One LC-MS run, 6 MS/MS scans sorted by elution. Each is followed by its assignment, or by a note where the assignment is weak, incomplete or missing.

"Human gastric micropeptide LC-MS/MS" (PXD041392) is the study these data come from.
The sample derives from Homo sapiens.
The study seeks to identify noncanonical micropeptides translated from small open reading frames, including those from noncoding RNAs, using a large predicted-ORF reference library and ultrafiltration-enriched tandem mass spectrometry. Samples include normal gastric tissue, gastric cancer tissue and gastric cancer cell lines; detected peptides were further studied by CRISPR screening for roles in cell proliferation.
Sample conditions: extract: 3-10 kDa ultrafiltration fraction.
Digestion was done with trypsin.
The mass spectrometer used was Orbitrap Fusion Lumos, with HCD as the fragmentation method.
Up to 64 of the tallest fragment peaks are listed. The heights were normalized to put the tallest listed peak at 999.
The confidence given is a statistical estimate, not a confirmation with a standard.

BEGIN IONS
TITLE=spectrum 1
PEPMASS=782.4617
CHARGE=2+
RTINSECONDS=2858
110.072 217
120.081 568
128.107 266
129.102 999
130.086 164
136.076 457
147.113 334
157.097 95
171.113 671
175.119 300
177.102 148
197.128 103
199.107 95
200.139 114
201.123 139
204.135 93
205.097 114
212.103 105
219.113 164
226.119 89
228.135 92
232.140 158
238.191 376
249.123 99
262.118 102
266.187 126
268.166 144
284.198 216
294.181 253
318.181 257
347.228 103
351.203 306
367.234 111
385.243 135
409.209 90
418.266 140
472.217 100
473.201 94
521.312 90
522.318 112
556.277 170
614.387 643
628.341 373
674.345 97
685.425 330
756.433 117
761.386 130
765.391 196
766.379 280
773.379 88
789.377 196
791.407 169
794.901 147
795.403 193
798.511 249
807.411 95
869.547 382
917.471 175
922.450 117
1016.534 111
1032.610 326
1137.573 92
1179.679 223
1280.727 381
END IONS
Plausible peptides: {"(ac)-IKTFYALAPVATVK": "80%", "IK(ac)TFYALAPVATVK": "10%"}
Too few site-determining ions to place the modification firmly.
What each peak is for the first candidate:
147.11 → y1 +K
347.23 → y3 +TV
418.27 → y4 +A
614.39 → y6 +PV
685.43 → y7 +A
798.51 → y8 +L
869.55 → y9 +A
1032.61 → y10 +Y
1179.68 → y11 +F
1280.73 → y12 +T
284.20 → b2 +(ac)-IK
385.24 → b3 +T
129.10 → y1-H2O
130.09 → y1-NH3
266.19 → b2-H2O
367.23 → b3-H2O
128.11 → a1
268.17 → internal APV
120.08 → imm(F)
136.08 → imm(Y)

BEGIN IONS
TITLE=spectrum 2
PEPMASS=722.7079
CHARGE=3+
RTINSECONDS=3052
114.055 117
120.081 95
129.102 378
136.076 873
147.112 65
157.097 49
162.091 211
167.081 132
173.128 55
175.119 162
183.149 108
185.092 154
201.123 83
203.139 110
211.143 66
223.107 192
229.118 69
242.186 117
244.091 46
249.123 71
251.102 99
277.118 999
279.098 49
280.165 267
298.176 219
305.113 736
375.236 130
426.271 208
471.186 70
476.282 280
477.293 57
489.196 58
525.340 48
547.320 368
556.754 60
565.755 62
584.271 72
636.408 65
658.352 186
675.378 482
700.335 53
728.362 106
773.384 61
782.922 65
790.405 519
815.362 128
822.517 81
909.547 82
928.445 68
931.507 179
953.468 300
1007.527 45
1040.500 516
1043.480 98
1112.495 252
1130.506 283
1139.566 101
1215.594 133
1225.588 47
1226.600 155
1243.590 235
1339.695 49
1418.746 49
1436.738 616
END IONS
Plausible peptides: {"(+26)-YDPSLKPLSVSYDQATSLR": "90%"}
What each peak is:
175.12 → y1 +R
375.24 → y3 +SL
476.28 → y4 +T
547.32 → y5 +A
675.38 → y6 +Q
790.41 → y7 +D
953.47 → y8 +Y
1040.50 → y9 +S
1139.57 → y10 +V
1226.60 → y11 +S
1339.70 → y12 +L
1436.74 → y13 +P
782.92 → y14²⁺ +K
931.51 → y17²⁺ +PSL
305.11 → b2 +(+26)-YD
489.20 → b4 +PS
658.35 → y6-NH3
773.38 → y7-NH3
471.19 → b4-H2O
584.27 → b5-H2O
162.09 → a1
277.12 → a2
157.10 → internal PS-CO
167.08 → internal PS-H2O
173.13 → internal SL-CO
183.15 → internal PL-CO
185.09 → internal PS
201.12 → internal SL
211.14 → internal PL
223.11 → internal SY-CO
242.19 → internal LK
244.09 → internal DQ
251.10 → internal SY
279.10 → internal YD
280.17 → internal PSL-H2O
298.18 → internal PSL
426.27 → internal PSLK
636.41 → internal PSLKPL
136.08 → imm(Y)

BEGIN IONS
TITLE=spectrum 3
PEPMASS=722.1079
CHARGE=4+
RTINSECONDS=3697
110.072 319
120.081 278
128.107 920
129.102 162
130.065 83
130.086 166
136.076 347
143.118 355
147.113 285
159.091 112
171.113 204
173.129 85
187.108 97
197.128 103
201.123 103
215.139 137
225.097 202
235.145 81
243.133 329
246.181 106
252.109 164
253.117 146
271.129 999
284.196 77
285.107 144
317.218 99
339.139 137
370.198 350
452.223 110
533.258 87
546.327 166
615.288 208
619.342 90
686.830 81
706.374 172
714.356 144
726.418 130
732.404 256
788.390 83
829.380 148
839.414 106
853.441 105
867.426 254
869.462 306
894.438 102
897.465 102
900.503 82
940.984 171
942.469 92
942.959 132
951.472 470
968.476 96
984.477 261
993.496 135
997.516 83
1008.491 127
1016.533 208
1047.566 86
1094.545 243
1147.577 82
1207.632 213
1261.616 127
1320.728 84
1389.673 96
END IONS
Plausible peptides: {"(ac)-LDVYLSHNPAGTSVQNMFHWTQAVK": "85%"}
What each peak is:
147.11 → y1 +K
246.18 → y2 +V
317.22 → y3 +A
546.33 → y5 +TQ
732.40 → y6 +W
869.46 → y7 +H
1016.53 → y8 +F
1147.58 → y9 +M
1261.62 → y10 +N
1389.67 → y11 +Q
788.39 → y13²⁺ +SV
867.43 → y15²⁺ +GT
951.47 → y17²⁺ +PA
1008.49 → y18²⁺ +N
839.41 → y22³⁺
271.13 → b2 +(ac)-LD
370.20 → b3 +V
533.26 → b4 +Y
984.48 → b8
129.10 → y1-H2O
130.09 → y1-NH3
686.83 → y11-NH3²⁺
894.44 → y16-NH3²⁺
942.47 → y17-H2O²⁺
942.96 → y17-NH3²⁺
253.12 → b2-H2O
128.11 → a1
243.13 → a2
143.12 → internal AV-CO
171.11 → internal AV
173.13 → internal LS-CO
187.11 → internal SV
201.12 → internal LS
225.10 → internal SH
252.11 → internal HN
339.14 → internal SHN
452.22 → internal LSHN
110.07 → imm(H)
120.08 → imm(F)
136.08 → imm(Y)
159.09 → imm(W)

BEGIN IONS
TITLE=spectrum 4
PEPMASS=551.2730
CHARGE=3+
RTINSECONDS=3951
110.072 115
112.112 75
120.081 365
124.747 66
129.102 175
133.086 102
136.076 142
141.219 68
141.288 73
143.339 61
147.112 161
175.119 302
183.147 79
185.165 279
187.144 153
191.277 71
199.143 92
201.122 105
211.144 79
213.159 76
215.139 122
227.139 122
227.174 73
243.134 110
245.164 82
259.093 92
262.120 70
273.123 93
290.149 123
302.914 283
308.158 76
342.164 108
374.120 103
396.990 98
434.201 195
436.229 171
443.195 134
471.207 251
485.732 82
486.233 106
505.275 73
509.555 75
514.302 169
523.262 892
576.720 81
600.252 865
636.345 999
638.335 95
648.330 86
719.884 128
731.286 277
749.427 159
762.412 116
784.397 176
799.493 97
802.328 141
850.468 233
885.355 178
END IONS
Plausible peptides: {"(+26)-LSDEEMATILSFNR": "90%"}
What each peak is:
175.12 → y1 +R
436.23 → y3 +FN
523.26 → y4 +S
636.35 → y5 +L
749.43 → y6 +I
850.47 → y7 +T
227.14 → b2 +(+26)-LS
342.16 → b3 +D
471.21 → b4 +E
600.25 → b5 +E
731.29 → b6 +M
802.33 → b7 +A
885.36 → b8-H2O
112.11 → a1
199.14 → a2
187.14 → internal TI-CO
201.12 → internal LS
215.14 → internal TI
227.17 → internal IL
259.09 → internal EE
262.12 → internal FN
374.12 → internal DEE
120.08 → imm(F)

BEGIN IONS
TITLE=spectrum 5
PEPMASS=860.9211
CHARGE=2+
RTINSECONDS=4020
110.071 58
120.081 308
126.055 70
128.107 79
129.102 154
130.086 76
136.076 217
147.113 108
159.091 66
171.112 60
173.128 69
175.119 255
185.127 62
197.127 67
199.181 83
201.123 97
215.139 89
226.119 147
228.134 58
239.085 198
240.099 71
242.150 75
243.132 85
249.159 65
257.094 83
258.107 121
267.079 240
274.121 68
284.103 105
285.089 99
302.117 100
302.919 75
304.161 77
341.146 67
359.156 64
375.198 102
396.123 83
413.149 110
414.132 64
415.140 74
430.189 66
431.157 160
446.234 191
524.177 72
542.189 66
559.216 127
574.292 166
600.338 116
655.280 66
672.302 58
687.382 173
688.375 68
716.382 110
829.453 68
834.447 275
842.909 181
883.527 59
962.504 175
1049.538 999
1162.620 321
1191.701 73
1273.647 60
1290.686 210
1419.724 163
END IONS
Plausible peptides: {"(+26)-QM(ox)EQISQFLQAAER": "85%"}
What each peak is:
175.12 → y1 +R
304.16 → y2 +E
375.20 → y3 +A
446.23 → y4 +A
574.29 → y5 +Q
687.38 → y6 +L
834.45 → y7 +F
962.50 → y8 +Q
1049.54 → y9 +S
1162.62 → y10 +I
1290.69 → y11 +Q
1419.72 → y12 +E
302.12 → b2 +(+26)-QM(ox)
431.16 → b3 +E
559.22 → b4 +Q
672.30 → b5 +I
1273.65 → y11-NH3
284.10 → b2-H2O
285.09 → b2-NH3
413.15 → b3-H2O
414.13 → b3-NH3
542.19 → b4-NH3
655.28 → b5-NH3
274.12 → a2
173.13 → internal IS-CO
201.12 → internal IS
240.10 → internal EQ-H2O
242.15 → internal QI
258.11 → internal EQ
120.08 → imm(F)

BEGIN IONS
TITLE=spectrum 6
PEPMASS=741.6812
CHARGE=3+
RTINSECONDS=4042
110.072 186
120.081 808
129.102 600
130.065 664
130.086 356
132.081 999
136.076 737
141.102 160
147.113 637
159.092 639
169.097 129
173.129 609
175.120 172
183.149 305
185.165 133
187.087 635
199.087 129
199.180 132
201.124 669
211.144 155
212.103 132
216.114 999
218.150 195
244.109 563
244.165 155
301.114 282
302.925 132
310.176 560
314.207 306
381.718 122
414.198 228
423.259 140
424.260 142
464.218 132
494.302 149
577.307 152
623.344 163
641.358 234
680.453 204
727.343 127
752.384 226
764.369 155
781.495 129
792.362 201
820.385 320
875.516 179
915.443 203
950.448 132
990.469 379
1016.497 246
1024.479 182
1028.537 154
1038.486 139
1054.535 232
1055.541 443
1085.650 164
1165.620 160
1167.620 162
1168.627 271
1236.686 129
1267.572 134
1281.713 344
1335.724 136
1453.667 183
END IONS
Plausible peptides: {"GWGDQLIWTQTYEEALYK with a sodium ion in place of a proton (+21.982 Da); the site is not settled": "90%"}
What each peak is:
147.11 → y1 +K
310.18 → y2 +Y
423.26 → y3 +L
494.30 → y4 +A
623.34 → y5 +E
752.38 → y6 +E
915.44 → y7 +Y
1016.50 → y8 +T
990.47 → y16²⁺
244.11 → b2 +GW
792.36 → b7
129.10 → y1-H2O
130.09 → y1-NH3
764.37 → y12-NH3²⁺
1453.67 → b12-H2O
216.11 → a2
136.08 → imm(Y)
159.09 → imm(W)